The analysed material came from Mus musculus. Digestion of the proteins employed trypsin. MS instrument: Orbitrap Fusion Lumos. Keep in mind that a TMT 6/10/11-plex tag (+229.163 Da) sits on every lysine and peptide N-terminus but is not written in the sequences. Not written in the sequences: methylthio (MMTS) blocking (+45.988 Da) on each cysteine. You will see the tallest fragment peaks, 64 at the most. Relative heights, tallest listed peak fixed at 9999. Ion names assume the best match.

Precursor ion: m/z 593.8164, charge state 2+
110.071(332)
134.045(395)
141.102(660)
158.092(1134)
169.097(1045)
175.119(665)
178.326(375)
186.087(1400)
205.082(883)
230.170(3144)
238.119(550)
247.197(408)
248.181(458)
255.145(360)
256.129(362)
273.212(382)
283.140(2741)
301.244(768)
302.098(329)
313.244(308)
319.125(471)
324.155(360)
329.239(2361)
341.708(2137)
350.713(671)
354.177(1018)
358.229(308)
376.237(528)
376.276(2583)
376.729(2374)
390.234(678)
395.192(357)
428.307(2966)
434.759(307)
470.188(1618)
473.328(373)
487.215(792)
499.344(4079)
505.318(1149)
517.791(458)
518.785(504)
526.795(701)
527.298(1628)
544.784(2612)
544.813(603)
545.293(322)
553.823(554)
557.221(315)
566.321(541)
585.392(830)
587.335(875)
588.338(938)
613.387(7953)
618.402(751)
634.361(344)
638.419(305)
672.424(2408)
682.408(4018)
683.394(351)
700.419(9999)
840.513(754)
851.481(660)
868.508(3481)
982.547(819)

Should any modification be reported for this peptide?
No, none.

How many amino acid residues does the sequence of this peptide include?
Length: 10 residues.

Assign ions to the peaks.
134.045 y1 | 141.102 internal PA-CO | 158.092 internal AN-CO | 169.097 internal PA | 186.087 internal AN | 205.082 y2 | 230.170 whole tag | 238.119 internal SPA-H2O | 256.129 internal SPA | 283.140 internal PAN | 301.244 a1 | 302.098 y3-NH3 | 319.125 y3 | 329.239 b1 | 354.177 internal PANA | 428.307 b2 | 470.188 y5-NH3 | 487.215 y5 | 499.344 b3 | 557.221 y6-NH3 | 585.392 a4 | 613.387 b4 | 672.424 a5 | 682.408 b5-H2O | 683.394 b5-NH3 | 700.419 b5 | 840.513 a7 | 851.481 b7-NH3 | 868.508 b7 | 982.547 b8

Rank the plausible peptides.
VVANSPANAD 0.99

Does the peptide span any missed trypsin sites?
Zero.

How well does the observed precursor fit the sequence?
Since the calculated m/z is 593.8169, the error works out to -0.8 ppm.

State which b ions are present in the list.
b1, b2, b3, b4, b5, b7 and b8.

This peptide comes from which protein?
Isoform 2 of LIM domain-binding protein 3 (Ldb3, Q9JKS4-2), residues 108 to 117 (other genes whose proteins hold it: 1).